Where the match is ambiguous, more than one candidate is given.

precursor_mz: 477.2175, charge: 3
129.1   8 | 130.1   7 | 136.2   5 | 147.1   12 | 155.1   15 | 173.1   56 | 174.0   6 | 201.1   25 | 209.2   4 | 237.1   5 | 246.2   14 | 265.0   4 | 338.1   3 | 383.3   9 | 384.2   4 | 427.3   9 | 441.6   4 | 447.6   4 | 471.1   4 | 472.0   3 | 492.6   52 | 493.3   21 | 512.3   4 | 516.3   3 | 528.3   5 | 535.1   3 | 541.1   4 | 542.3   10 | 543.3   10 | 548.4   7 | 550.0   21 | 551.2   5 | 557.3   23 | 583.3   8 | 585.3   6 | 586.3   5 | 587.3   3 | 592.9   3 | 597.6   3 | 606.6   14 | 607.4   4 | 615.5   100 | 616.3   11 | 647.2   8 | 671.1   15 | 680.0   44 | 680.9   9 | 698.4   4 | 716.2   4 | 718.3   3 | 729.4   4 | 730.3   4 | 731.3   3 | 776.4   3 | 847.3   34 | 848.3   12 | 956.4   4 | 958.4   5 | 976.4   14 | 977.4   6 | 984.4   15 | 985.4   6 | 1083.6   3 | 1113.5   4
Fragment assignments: 147.1 (y1); 246.2 (y2); 383.3 (y3); 512.3 (y4); 583.3 (y5); 698.4 (y6); 492.6 (y8^2); 550.0 (y9^2); 615.5 (y10^2); 680.0 (y11^2); 201.1 (b2); 847.3 (b7); 592.9 (b10^2); 129.1 (y1-H2O); 585.3 (b5-H2O); 173.1 (a2); 848.3 (b7 M+1)
Assignment: AEMDREDAEHVK
Assignment confidence: secure, 99%
Elemental formula: C57H92N18O23S; Monoisotopic mass: 1428.6303 Da; Intensity explained: 57%; From protein: Cadherin-1 (Cdh1, P09803); Order not fixed by the main ion series: R5-E6

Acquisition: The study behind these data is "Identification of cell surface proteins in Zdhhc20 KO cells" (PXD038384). Derived from Mus musculus. Conditions of this sample: material: pancreatic cancer cells; genotype: wild type (parental); extract: cell surface biotinylation enrichment. Proteolytic enzyme: trypsin. Measured on Orbitrap Fusion Lumos (HCD). Fragments were measured at unit resolution, so match them within 0.5 m/z.